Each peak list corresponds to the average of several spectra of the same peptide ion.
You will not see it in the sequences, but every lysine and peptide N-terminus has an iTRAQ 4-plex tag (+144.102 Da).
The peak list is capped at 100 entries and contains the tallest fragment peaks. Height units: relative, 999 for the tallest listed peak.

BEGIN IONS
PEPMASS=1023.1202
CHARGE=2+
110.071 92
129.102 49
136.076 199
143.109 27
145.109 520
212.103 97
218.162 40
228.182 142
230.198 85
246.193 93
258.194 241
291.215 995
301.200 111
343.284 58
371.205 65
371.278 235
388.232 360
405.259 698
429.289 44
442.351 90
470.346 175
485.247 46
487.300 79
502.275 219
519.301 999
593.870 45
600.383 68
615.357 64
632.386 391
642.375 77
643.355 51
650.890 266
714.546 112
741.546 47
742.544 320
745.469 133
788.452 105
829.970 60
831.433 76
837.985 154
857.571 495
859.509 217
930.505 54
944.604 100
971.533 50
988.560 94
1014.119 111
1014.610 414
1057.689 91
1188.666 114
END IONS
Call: LIVKDSLENLLNNK [near certain, 99%]
Monoisotopic mass: 2044.2258 Da | Backbone bonds with an ion: 13 of 13
Fragment assignments:
| m/z | ion |
|---|---|
| 291.215 | y1 |
| 405.259 | y2 |
| 519.301 | y3 |
| 632.386 | y4 |
| 745.469 | y5 |
| 859.509 | y6 |
| 988.560 | y7 |
| 1188.666 | y9 |
| 788.452 | y11++ |
| 837.985 | y12++ |
| 258.194 | b1 |
| 371.278 | b2 |
| 470.346 | b3 |
| 742.544 | b4 |
| 857.571 | b5 |
| 944.604 | b6 |
| 1057.689 | b7 |
| 593.870 | b8++ |
| 650.890 | b9++ |
| 388.232 | y2-NH3 |
| 502.275 | y3-NH3 |
| 615.357 | y4-NH3 |
| 971.533 | y7-NH3 |
| 642.375 | b9-NH3++ |
| 230.198 | a1 |
| 343.284 | a2 |
| 442.351 | a3 |
| 714.546 | a4 |
| 1014.119 | prec-H2O++ |
| 1014.610 | prec-NH3++ |
| 487.300 | internal VKD |
| 600.383 | internal IVKD |
| 145.109 | whole tag |

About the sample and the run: Sampled organism(s): Plasmodium falciparum. Ions fragmented via HCD.